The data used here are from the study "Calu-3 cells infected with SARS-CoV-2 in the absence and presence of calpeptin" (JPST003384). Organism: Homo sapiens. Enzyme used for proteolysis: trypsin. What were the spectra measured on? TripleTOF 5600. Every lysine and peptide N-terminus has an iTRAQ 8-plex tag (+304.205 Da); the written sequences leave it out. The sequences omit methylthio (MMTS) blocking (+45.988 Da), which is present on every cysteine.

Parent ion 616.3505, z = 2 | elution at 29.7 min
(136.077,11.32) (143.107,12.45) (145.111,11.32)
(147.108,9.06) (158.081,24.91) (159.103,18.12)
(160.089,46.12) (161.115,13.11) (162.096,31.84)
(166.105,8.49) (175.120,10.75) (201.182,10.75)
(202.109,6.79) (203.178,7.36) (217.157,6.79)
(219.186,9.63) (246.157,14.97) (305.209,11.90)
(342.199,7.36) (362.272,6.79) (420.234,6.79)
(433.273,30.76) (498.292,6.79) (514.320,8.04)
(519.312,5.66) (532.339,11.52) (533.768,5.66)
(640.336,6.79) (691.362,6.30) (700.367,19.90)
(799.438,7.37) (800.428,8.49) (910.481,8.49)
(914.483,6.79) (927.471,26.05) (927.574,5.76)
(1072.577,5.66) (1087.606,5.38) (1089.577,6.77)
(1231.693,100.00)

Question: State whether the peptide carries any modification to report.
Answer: Negative.

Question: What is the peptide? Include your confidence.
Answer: QVPVEEAR
Confidence: 0.95

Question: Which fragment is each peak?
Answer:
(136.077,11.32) [none] (143.107,12.45) [none] (145.111,11.32) [none]
(147.108,9.06) [none] (158.081,24.91) [none] (159.103,18.12) [none]
(160.089,46.12) [none] (161.115,13.11) [none] (162.096,31.84) [none]
(166.105,8.49) [none] (175.120,10.75) [y1] (201.182,10.75) [none]
(202.109,6.79) [none] (203.178,7.36) [none] (217.157,6.79) [none]
(219.186,9.63) [none] (246.157,14.97) [y2] (305.209,11.90) [none]
(342.199,7.36) [none] (362.272,6.79) [none] (420.234,6.79) [none]
(433.273,30.76) [b1] (498.292,6.79) [none] (514.320,8.04) [none]
(519.312,5.66) [none] (532.339,11.52) [b2] (533.768,5.66) [none]
(640.336,6.79) [none] (691.362,6.30) [none] (700.367,19.90) [y6]
(799.438,7.37) [y7] (800.428,8.49) [none] (910.481,8.49) [none]
(914.483,6.79) [none] (927.471,26.05) [none] (927.574,5.76) [none]
(1072.577,5.66) [none] (1087.606,5.38) [none] (1089.577,6.77) [none]
(1231.693,100.00) [precursor]

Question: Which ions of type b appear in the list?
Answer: b1 and b2.

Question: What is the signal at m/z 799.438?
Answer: That peak, m/z 799.438, is y7: the last 7 residues (VPVEEAR), charge 1+.

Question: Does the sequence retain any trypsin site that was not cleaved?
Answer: None present.